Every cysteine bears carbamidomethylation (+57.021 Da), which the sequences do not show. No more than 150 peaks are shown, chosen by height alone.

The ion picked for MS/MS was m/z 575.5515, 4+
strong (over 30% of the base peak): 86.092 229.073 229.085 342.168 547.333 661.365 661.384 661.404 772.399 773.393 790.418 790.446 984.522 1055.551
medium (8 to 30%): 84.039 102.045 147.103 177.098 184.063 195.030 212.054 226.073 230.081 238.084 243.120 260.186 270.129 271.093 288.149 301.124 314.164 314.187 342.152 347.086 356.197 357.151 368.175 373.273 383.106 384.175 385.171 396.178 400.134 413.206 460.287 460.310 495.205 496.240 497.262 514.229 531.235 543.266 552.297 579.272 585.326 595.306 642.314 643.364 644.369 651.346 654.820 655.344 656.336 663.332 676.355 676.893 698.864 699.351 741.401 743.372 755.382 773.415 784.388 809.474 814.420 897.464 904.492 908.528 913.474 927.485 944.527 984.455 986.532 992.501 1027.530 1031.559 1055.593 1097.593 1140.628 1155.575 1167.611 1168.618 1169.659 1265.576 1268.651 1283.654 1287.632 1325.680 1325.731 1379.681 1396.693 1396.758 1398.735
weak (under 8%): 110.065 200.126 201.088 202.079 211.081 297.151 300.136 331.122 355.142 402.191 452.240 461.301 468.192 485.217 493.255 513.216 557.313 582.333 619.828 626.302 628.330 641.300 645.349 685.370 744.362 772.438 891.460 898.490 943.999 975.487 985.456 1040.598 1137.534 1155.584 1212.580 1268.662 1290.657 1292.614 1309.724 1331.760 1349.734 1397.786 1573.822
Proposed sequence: NNIASLELHYLGAIENSSLLK, probable
Elemental formula: C102H167N27O33
Error: -19.6 ppm
Intensity explained: 23%
Bonds covered: 11 of 20
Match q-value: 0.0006
Protein: Flagellum site-determining protein YlxH (ylxH, O25678)
Position in protein: 217-237
Interpreted peaks:
y3+ 373.273
y4+ 460.310
y5+ 547.333
y6+ 661.384
y7+ 790.418
y10+ 1031.559
y17++ 943.999
b4+ 413.206
b9+ 992.501
b10+ 1155.575
b11+ 1268.651
b12+ 1325.680
b12++ 663.332
b13+ 1396.693
b13++ 698.864
y6-H2O+ 643.364
y6-NH3+ 644.369
y7-NH3+ 773.415
y12-H2O++ 645.349
b2-H2O+ 211.081
b4-NH3+ 396.178
b6-H2O+ 595.306
b9-NH3+ 975.487
b12-NH3++ 654.820
b13-NH3+ 1379.681
a3+ 314.187

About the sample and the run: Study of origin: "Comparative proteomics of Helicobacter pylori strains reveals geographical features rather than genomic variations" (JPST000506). The sample: organism: Helicobacter pylori. Proteins were subjected to digestion with trypsin.